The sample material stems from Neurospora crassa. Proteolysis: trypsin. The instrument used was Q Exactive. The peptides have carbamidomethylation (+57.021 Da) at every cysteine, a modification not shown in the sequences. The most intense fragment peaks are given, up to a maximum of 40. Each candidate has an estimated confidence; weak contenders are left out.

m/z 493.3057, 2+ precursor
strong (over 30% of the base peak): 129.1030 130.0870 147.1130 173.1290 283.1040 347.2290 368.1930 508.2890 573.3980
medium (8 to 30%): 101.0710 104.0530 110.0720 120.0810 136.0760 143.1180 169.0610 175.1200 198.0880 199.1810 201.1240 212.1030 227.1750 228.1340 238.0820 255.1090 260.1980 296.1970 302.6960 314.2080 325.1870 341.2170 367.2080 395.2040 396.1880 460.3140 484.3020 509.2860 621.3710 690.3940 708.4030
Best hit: QGGGLLISIK, 99%
PTMs: none
Theoretical neutral mass: 984.5968 Da
Bond coverage: 5 of 9
Protein match: rRNA 2'-O-methyltransferase fibrillarin (nop-1, Q9HE26)
Protein's organism: Neurospora crassa
Observed mass: 984.597 Da
Annotated peaks: {"101.0710": "a(1)", "129.1030": "y(1)-H2O", "130.0870": "y(1)-NH3", "147.1130": "y(1)", "169.0610": "b(2)-NH3", "173.1290": "int IS-CO", "199.1810": "int LL-CO", "201.1240": "int IS", "227.1750": "int LL", "228.1340": "int GGL", "260.1980": "y(2)", "283.1040": "b(4)-NH3", "296.1970": "int LIS-H2O", "314.2080": "int LIS", "341.2170": "int GGLL", "347.2290": "y(3)", "395.2040": "b(5)-H2O", "396.1880": "b(5)-NH3", "460.3140": "y(4)", "484.3020": "precursor-H2O++", "508.2890": "b(6)-H2O", "573.3980": "y(5)", "621.3710": "b(7)-H2O", "708.4030": "b(8)-H2O"}